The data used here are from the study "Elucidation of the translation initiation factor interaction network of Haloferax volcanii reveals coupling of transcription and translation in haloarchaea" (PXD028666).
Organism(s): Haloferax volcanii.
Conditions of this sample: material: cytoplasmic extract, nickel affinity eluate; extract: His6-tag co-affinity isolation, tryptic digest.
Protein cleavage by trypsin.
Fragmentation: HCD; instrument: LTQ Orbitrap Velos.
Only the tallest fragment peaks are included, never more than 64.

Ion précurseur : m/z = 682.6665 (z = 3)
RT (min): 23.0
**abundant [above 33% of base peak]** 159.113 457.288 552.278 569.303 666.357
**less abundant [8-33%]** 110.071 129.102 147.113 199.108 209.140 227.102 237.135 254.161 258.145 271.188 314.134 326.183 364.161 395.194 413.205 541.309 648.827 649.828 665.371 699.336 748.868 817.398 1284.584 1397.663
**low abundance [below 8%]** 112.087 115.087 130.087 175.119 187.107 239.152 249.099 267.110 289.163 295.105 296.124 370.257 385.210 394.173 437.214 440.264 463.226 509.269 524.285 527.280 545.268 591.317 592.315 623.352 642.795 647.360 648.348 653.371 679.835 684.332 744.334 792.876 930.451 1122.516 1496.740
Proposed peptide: SVPEHVIEQHREEAEEK (prob. 90%)
Modifications: none | Molecular formula: C86H136N26O32 | Monoisotopic mass: 2044.9814 Da | Precursor mass error: -1.8 ppm | Explained intensity: 29% | Bonds covered: 6 of 16 | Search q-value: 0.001 | Precursor neutral mass: 2044.978 Da | Order not fixed by the main ion series: S1-V2, P3-E4, E8-E16
Explained peaks:
110.07 immonium H
112.09 immonium R-NH3
129.10 y1-H2O
130.09 y1-NH3
147.11 y1
159.11 a2
187.11 b2
258.15 y2-H2O
364.16 internal-PEH
385.21 a4
395.19 b4-H2O
413.21 b4
642.80 y10++
699.34 y11++
748.87 y12++
817.40 y13++
930.45 y15++
1284.58 y10
1397.66 y11
1496.74 y12